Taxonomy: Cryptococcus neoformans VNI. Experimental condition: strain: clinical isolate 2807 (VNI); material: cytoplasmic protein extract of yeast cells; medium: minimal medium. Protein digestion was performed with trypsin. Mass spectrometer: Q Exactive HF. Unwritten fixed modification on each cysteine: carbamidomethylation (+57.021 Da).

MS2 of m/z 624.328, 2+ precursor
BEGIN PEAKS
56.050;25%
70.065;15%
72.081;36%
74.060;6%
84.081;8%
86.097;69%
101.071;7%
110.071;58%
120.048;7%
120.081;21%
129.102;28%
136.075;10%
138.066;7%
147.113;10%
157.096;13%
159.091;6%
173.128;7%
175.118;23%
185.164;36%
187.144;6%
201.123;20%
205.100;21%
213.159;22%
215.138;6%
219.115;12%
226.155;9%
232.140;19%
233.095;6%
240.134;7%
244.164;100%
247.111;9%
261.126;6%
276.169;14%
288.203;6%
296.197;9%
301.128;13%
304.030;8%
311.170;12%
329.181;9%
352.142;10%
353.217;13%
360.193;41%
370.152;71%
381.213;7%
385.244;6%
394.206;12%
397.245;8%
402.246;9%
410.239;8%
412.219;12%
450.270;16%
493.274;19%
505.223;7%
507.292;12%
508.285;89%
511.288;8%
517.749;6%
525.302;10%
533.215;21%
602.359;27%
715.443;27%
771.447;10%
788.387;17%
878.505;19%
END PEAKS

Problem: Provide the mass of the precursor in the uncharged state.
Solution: 1246.641 Da, the result of (m/z minus 1.00728) times 2.

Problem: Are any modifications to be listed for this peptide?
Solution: No, nothing to report.

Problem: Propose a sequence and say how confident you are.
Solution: TMHYISNILR (90%)

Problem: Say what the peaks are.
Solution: 175.118 = y1; 288.203 = y2; 602.359 = y5; 715.443 = y6; 878.505 = y7; 508.285 = y8++; 233.095 = b2; 370.152 = b3; 533.215 = b4; 352.142 = b3-H2O; 74.060 = a1; 205.100 = a2; 505.223 = a4; 86.097 = Imm-L/I; 110.071 = Imm-H; 136.075 = Imm-Y

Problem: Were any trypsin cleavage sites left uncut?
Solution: No.

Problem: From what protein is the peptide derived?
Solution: Glycogen debranching enzyme (CNAG_04879, J9VS96), residues 1532 to 1541.

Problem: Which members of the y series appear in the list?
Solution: y1, y2, y5, y6, y7 and y8.

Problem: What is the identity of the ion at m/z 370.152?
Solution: The ion observed at m/z 370.152 is b3. It represents the first 3 residues (TMH), charge 1+.